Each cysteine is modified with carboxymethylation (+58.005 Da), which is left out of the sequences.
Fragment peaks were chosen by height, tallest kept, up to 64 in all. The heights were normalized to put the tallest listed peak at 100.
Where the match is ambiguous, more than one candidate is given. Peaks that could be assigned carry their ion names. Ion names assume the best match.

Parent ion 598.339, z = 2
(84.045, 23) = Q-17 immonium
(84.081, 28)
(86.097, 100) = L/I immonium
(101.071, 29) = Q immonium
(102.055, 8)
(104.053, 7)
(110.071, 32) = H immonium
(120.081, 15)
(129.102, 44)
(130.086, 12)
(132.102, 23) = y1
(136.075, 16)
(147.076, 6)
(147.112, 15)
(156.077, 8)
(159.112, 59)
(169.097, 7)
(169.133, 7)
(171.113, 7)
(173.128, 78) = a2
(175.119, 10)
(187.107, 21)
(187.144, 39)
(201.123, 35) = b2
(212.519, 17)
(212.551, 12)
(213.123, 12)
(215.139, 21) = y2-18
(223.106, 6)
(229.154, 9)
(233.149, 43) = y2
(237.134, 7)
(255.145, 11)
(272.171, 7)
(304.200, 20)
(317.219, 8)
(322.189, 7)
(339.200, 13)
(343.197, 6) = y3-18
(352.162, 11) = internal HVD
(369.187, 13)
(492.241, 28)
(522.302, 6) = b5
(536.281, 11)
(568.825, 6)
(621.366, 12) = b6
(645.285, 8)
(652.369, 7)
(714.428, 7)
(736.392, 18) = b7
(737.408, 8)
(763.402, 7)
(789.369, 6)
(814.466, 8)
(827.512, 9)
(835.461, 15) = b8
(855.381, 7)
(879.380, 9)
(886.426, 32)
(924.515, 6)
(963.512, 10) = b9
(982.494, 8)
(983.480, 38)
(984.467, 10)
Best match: TVLAHVDVQTL (prob. 99%)
Molecular formula: C53H90N14O17; Calculated monoisotopic mass: 1194.6608 Da; Intensity explained: 41%; Bond coverage: 7 of 10; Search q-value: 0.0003; Protein match: Immunoglobulin superfamily member 8 (IGSF8, A0A5F4WKF3); Location: 367-377; Taxon: Callithrix jacchus

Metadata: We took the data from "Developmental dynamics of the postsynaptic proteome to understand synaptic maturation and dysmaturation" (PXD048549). Species listed for the study: Callithrix jacchus and Mus musculus. Sample conditions: health: normal; time: adult; extract: postsynaptic density fraction. Peptides were generated by digestion with trypsin. Instrument used: Q Exactive HF-X. Fragmentation used: HCD.